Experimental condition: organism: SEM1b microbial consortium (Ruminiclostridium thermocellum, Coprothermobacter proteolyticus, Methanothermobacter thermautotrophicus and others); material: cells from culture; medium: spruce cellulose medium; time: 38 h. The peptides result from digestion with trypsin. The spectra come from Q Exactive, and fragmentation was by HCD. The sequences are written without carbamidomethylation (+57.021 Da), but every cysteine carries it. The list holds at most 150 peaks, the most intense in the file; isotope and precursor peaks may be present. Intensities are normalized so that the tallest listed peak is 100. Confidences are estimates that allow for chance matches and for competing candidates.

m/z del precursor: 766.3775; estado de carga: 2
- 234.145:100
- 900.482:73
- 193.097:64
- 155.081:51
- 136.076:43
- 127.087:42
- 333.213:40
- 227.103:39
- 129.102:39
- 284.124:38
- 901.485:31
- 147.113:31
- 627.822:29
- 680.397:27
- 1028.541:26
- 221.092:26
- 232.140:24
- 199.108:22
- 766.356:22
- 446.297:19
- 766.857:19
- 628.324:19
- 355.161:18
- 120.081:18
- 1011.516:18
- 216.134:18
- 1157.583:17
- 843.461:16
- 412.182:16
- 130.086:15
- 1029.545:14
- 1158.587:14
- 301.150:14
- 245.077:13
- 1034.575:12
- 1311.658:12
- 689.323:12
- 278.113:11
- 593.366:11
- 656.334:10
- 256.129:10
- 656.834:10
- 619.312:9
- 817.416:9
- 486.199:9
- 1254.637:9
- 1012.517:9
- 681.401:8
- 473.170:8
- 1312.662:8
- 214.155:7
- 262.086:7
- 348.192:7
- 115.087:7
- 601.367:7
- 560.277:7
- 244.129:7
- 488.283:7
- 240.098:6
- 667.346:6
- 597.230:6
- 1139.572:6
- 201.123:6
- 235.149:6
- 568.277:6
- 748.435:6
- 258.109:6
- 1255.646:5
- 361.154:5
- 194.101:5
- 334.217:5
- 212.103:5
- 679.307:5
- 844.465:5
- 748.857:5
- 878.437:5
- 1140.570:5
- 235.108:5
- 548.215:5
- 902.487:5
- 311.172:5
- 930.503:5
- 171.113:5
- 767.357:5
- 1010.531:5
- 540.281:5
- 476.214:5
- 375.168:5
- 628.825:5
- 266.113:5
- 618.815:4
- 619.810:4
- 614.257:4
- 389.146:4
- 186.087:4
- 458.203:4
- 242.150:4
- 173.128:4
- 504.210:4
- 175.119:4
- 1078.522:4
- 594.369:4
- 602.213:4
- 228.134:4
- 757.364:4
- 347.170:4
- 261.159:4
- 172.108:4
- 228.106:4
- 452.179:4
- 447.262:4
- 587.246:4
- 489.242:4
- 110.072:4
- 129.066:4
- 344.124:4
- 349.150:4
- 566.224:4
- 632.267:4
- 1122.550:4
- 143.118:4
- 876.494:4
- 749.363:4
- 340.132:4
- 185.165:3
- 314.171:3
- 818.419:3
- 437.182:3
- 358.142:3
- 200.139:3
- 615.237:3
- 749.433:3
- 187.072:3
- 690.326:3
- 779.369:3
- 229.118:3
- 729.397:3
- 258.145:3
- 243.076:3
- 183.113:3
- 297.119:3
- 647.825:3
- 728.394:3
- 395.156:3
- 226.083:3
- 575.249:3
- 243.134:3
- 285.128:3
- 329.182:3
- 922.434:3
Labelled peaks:
y1 +K: 147.113
y2 +S: 234.145
y3 +V: 333.213
y4 +L: 446.297
y5 +F: 593.366
y6 +S: 680.397
y7 +Y: 843.461
y8 +G: 900.482
y9 +Q: 1028.541
y10 +E: 1157.583
y11 +P: 1254.637
y11++: 627.822
y12 +G: 1311.658
y12++: 656.334
b2 +GY: 221.092
b3 +G: 278.113
b4 +P: 375.168
b5 +E: 504.210
b6 +Q: 632.267
y1-H2O: 129.102
y1-NH3: 130.086
y2-H2O: 216.134
y9-H2O: 1010.531
y9-NH3: 1011.516
y10-H2O: 1139.572
y11-H2O++: 618.815
y11-NH3++: 619.312
y12-NH3++: 647.825
b5-H2O: 486.199
b6-H2O: 614.257
b6-NH3: 615.237
a2: 193.097
a4: 347.170
a5: 476.214
parent-H2O++: 757.364
int(GP-CO): 127.087
int(GP): 155.081
int(QG): 186.087
int(PE-CO): 199.108
int(PE): 227.103
int(SF): 235.108
int(EQ-H2O): 240.098
int(EQ): 258.109
int(FL): 261.159
int(GPE-H2O): 266.113
int(GPE): 284.124
int(SFL): 348.192
int(QGY): 349.150
int(PEQ): 355.161
int(GPEQ): 412.182
int(SFLV): 447.262
int(PEQGY): 575.249
imm(F): 120.081
imm(Y): 136.076
a2 M+1: 194.101
int(PE) M+1: 228.106
y2 M+1: 235.149
int(GPE) M+1: 285.128
y3 M+1: 334.217
y5 M+1: 594.369
y11-NH3++ M+1: 619.810
y11++ M+1: 628.324
y11++ M+2: 628.825
y12++ M+1: 656.834
y6 M+1: 681.401
y7 M+1: 844.465
y8 M+1: 901.485
y8 M+2: 902.487
y9-NH3 M+1: 1012.517
y9 M+1: 1029.545
y10-H2O M+1: 1140.570
y10 M+1: 1158.587
y11 M+1: 1255.646
y12 M+1: 1312.662
Hits:
#1 GYGPEQGYSFLVSK [99%]
Modifications: none
Formula: C71H102N16O22
Share of listed intensity explained: 73%
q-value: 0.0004
Organism: Acetivibrio thermocellus
Precursor neutral mass: 1530.740 Da
Order not shown by the fragments: G1-Y2